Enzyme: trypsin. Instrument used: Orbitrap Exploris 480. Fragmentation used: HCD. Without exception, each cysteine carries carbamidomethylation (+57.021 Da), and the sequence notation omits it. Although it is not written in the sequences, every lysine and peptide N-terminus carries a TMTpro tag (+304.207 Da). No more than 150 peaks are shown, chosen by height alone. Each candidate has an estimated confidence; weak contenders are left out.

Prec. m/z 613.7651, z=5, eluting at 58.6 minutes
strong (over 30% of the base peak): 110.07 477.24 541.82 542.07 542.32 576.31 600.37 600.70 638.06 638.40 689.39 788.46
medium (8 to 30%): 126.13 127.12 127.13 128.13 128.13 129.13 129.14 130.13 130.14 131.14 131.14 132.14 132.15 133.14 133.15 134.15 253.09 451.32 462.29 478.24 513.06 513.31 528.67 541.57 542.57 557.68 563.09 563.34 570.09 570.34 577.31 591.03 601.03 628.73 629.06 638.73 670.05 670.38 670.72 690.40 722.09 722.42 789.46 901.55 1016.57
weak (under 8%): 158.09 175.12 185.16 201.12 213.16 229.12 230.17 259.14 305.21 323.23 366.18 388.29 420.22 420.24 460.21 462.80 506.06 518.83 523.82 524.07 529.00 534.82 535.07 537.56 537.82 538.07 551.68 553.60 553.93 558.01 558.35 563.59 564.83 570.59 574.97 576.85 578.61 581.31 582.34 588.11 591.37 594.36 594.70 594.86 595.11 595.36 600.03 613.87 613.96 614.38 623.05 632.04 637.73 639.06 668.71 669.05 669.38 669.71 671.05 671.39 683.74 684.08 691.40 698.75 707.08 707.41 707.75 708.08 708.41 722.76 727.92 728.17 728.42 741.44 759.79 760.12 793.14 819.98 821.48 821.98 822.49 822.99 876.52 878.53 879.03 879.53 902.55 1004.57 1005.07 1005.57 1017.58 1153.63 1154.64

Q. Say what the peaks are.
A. 175.12 [y1 +R] | 420.22 [y4 +GST] | 477.24 [y5 +G] | 576.31 [y6 +V] | 689.39 [y7 +L] | 788.46 [y8 +V] | 901.55 [y9 +I] | 1016.57 [y10 +D] | 1153.63 [y11 +H] | 420.24 [b1 +D] | 462.29 [b3^2 +AK] | 518.83 [b4^2 +L] | 528.67 [b6^3 +DK] | 557.68 [b7^3 +S] | 600.37 [b8^3 +Q] | 638.06 [b9^3 +I] | 683.74 [b10^3 +H] | 722.09 [b11^3 +D] | 759.79 [b12^3 +I] | 158.09 [y1-NH3] | 259.14 [y2-NH3] | 460.21 [y5-NH3] | 185.16 [int IV-CO] | 201.12 [int LD-CO] | 213.16 [int IV] | 229.12 [int LD] | 253.09 [int HD] | 366.18 [int IHD] | 110.07 [imm H] | 305.21 [whole tag] | 126.13 [reporter ion] | 127.12 [reporter ion] | 127.13 [reporter ion] | 128.13 [reporter ion] | 128.13 [reporter ion] | 129.13 [reporter ion] | 129.14 [reporter ion] | 130.13 [reporter ion] | 130.14 [reporter ion] | 131.14 [reporter ion] | 131.14 [reporter ion] | 132.14 [reporter ion] | 132.15 [reporter ion] | 133.14 [reporter ion] | 133.15 [reporter ion] | 134.15 [reporter ion] | 462.80 [b3^2 isotope] | 478.24 [y5 isotope] | 529.00 [b6^3 isotope] | 558.01 [b7^3 isotope] | 558.35 [b7^3 2nd isotope] | 577.31 [y6 isotope] | 600.70 [b8^3 isotope] | 601.03 [b8^3 2nd isotope] | 638.40 [b9^3 isotope] | 638.73 [b9^3 2nd isotope] | 639.06 [b9^3 3rd isotope] | 684.08 [b10^3 isotope] | 690.40 [y7 isotope] | 691.40 [y7 2nd isotope] | 722.42 [b11^3 isotope] | 722.76 [b11^3 2nd isotope] | 760.12 [b12^3 isotope] | 789.46 [y8 isotope] | 902.55 [y9 isotope] | 1017.58 [y10 isotope] | 1154.64 [y11 isotope]

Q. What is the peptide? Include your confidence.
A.
* DAKLDKSQIHDIVLVGGSTR - 99%

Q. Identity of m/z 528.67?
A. At m/z 528.67 the ion is b6^3, which denotes the first 6 residues (DAKLDK), charge 3+.

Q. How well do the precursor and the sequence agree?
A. Taking 613.7645 as the calculated m/z, the error equals +0.9 ppm.

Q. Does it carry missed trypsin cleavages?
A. The count is 2, after K3 and K6.

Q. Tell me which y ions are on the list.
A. y1, y4, y5, y6, y7, y8, y9, y10 and y11.